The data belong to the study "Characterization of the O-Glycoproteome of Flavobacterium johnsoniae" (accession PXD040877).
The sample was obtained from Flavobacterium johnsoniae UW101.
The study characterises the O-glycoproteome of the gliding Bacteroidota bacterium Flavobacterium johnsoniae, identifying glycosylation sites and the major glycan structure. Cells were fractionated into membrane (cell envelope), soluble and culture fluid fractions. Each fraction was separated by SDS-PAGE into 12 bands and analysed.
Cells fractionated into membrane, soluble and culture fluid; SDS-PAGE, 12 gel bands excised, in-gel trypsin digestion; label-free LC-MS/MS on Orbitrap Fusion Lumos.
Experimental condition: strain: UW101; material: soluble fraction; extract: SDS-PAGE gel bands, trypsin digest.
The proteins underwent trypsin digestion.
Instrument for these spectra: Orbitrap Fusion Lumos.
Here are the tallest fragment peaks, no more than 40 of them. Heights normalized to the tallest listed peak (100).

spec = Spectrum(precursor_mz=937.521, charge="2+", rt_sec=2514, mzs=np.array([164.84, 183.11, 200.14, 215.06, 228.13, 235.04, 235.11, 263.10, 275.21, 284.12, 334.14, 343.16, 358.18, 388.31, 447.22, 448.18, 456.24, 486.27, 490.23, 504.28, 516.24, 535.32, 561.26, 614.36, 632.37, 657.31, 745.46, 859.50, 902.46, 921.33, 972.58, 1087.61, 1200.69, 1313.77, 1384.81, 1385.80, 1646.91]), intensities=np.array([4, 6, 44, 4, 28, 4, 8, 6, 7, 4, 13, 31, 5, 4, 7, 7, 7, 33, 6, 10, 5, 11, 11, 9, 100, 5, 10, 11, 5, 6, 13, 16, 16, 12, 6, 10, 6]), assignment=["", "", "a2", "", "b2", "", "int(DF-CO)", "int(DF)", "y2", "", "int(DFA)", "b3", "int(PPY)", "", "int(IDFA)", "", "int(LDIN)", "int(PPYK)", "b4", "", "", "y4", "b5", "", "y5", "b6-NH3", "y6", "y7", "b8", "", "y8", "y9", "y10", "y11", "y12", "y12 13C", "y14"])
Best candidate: NIDFALLDINLPPYKK [99%]
Formula: C89H140N20O24 | Calculated mass: 1873.0349 Da | Share of listed intensity explained: 87% | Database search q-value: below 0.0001 | Source protein: Response regulator receiver protein (Fjoh_2083, A5FI58) | Protein positions: 56-71 | Organism: Flavobacterium johnsoniae | Observed mass: 1873.027 Da